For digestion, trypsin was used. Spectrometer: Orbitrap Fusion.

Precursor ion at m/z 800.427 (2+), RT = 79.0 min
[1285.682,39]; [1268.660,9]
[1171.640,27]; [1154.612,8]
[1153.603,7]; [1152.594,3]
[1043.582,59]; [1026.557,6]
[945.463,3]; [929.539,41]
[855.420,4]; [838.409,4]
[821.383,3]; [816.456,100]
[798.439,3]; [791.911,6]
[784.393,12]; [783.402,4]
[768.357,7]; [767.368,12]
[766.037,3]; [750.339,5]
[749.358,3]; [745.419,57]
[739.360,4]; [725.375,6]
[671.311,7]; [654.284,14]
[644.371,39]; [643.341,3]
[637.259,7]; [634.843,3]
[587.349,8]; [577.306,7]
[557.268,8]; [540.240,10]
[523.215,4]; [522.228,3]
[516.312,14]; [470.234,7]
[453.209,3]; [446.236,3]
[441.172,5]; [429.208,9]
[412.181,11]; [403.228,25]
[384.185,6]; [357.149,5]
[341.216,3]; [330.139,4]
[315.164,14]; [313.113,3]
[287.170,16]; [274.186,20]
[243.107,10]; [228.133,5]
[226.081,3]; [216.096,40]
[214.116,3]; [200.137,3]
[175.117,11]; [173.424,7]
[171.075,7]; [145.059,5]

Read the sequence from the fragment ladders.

Taking the precursor at m/z 800.427 with its charge of 2+, we get a neutral mass of 1598.839 Da.

Starting from water plus a proton (19.018), the y series reads from the C-terminus:
y1 175.117: +156.099 = R
y2 274.186: +99.069 = V
y3 403.228: +129.042 = E
y4 516.312: +113.084 = L/I
y5 587.349: +71.037 = A
y6 644.371: +57.022 = G
y7 745.419: +101.048 = T
y8 816.456: +71.037 = A
y9 929.539: +113.083 = L/I
y10 1043.582: +114.043 = N
y11 1171.640: +128.058 = Q
y12 1285.682: +114.042 = N
MH+ exceeds the last y ion by 314.16, corresponding to possibly K + W

b ions: N-terminus first, starting mass one proton (1.007):
b2 145.059: +144.052 = possibly G + S
b3 216.096: +71.037 = A
b4 315.164: +99.068 = V
b5 429.208: +114.044 = N
b6 557.268: +128.060 = Q
b7 671.311: +114.043 = N
b8 784.393: +113.082 = L/I
b9 855.420: +71.027 = A

From these steps alone: [144.052]AVNQNLATGALEVR. Read L as L or I.

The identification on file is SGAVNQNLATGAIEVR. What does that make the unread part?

144.052: SG, 144.053 by calculation
The whole peptide comes to 1598.838 Da, against 1598.839 measured.

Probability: 0.99
Annotation:
145.059 b2
175.117 y1
200.137 int(NL-CO)
214.116 int(VN)
216.096 b3
228.133 int(NL)
243.107 int(NQ)
274.186 y2
287.170 a4
315.164 b4
357.149 int(NQN)
403.228 y3
412.181 b5-NH3
429.208 b5
470.234 int(NQNL)
516.312 y4
540.240 b6-NH3
557.268 b6
587.349 y5
643.341 y12++
644.371 y6
654.284 b7-NH3
671.311 b7
745.419 y7
767.368 b8-NH3
784.393 b8
791.911 prec-NH3++
798.439 y8-H2O
816.456 y8
838.409 b9-NH3
855.420 b9
929.539 y9
1026.557 y10-NH3
1043.582 y10
1154.612 y11-NH3
1171.640 y11
1268.660 y12-NH3
1285.682 y12